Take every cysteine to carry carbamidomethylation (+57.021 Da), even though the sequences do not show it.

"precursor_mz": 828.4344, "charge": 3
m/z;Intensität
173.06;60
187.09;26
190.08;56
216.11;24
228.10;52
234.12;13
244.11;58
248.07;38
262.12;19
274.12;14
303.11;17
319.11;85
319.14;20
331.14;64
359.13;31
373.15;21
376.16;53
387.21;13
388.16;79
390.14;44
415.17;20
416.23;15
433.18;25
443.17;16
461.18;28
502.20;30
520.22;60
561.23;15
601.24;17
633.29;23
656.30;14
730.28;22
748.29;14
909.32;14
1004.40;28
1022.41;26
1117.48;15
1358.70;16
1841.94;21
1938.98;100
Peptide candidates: {"NFGILPPKEEPKDEIEEMVLR": "fairly high"}
Molecular formula: C111H179N27O35S | Calculated mass: 2482.2778 Da | Bonds covered: 5 of 20 | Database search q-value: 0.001 | Source protein: Phosducin-like protein 2 (Pdcl2, Q78Y63) | Organism: Mus musculus | Neutral mass: 2482.281 Da
Marked peaks: 234.12 is a2, 244.11 is b2-H2O, 262.12 is b2, 319.14 is b3, 1358.70 is y11, 1841.94 is y15, 1938.98 is y16

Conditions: Species: Mus musculus. Cleavage enzyme: trypsin. The measurements were made on Q Exactive Plus. Note that fragments of known charge are reported as if singly charged.